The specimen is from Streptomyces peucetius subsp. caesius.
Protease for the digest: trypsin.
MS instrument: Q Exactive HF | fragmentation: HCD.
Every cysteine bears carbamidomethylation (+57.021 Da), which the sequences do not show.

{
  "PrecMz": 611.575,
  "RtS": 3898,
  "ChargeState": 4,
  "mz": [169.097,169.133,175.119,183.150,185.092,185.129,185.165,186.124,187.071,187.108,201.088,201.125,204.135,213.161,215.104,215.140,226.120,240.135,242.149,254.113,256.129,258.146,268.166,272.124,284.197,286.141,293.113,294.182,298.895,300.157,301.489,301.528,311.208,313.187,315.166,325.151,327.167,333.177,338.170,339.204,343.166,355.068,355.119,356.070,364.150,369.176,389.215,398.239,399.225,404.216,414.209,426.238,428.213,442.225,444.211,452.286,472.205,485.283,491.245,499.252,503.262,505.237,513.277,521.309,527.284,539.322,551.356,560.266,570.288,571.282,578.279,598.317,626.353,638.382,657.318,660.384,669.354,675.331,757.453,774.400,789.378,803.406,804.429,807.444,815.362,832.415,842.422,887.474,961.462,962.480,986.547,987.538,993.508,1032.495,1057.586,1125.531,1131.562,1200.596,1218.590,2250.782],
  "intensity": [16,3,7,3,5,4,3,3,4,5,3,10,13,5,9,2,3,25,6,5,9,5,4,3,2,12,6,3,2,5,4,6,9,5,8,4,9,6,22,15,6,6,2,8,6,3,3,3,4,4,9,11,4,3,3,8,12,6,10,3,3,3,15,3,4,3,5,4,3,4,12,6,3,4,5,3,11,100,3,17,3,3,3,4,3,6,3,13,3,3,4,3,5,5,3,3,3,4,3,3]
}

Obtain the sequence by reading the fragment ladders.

From precursor m/z 611.575 and charge 4+, the neutral mass comes to 2442.271 Da.

The y-ion series, read from the C-terminus, with a start of 19.018 (water plus a proton):
y2 204.135: +185.117 = a gap that could be G + K
y3 333.177: +129.042 = E
y4 404.216: +71.039 = A
y5 491.245: +87.029 = S
y6 578.279: +87.034 = S
y7 675.331: +97.052 = P
y8 774.400: +99.069 = V
y9 887.474: +113.074 = L/I
y10 986.547: +99.073 = V
y11 1057.586: +71.039 = A
Spacing between the final y ion and MH+: 1385.69 = unidentified residues

b series | from N-terminus | start H+ (1.007):
b2 215.104: +214.097 = a gap that could be D + V
b3 286.141: +71.037 = A
b4 399.225: +113.084 = L/I
b5 527.284: +128.059 = Q
b6 598.317: +71.033 = A
b7 669.354: +71.037 = A
b8 832.415: +163.061 = Y
b9 961.462: +129.047 = E
b10 1032.495: +71.033 = A
b11 1131.562: +99.067 = V
b12 1218.590: +87.028 = S

Across the two ladders, b 1218.590 to the complement of y 1057.586: 168.11 = a gap that could be A + P

These singly charged ions give only part of the sequence: [gap 214.097]ALQAAYEAVS[gap 168.11]AVLVPSSAE[gap 185.117]. I and L are not distinguished.

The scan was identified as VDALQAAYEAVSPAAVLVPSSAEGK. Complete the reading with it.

214.097: VD, 214.095 by calculation
168.11: PA, 168.090 by calculation
185.117: GK, 185.116 by calculation
Calculated mass 2442.264 Da; observed 2442.271 Da.

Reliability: 0.99
Interpreted peaks:
  169.097 internal PA
  185.092 internal SP
  185.129 internal AL
  185.165 internal VL-CO
  186.124 y2-H2O
  187.071 internal DA
  187.108 a2
  201.088 internal EA
  204.135 y2
  213.161 internal VL
  215.104 b2
  240.135 internal PAA
  242.149 internal LQ
  254.113 internal PSS-H2O
  256.129 internal SPA
  258.146 a3
  272.124 internal PSS
  284.197 internal AVL
  286.141 b3
  293.113 internal YE
  300.157 internal DAL
  313.187 internal ALQ
  315.166 y3-H2O
  327.167 internal SPAA
  333.177 y3
  338.170 y7(2+)
  339.204 internal PAAV
  364.150 internal AYE
  399.225 b4
  404.216 y4
  428.213 internal DALQ
  452.286 internal PAAVL
  472.205 internal PSSAE
  491.245 y5
  527.284 b5
  551.356 internal PAAVLV
  560.266 y6-H2O
  578.279 y6
  598.317 b6
  657.318 y7-H2O
  669.354 b7
  675.331 y7
  774.400 y8
  804.429 a8
  832.415 b8
  887.474 y9
  961.462 b9
  986.547 y10
  1032.495 b10
  1057.586 y11
  1131.562 b11
  1200.596 b12-H2O
  1218.590 b12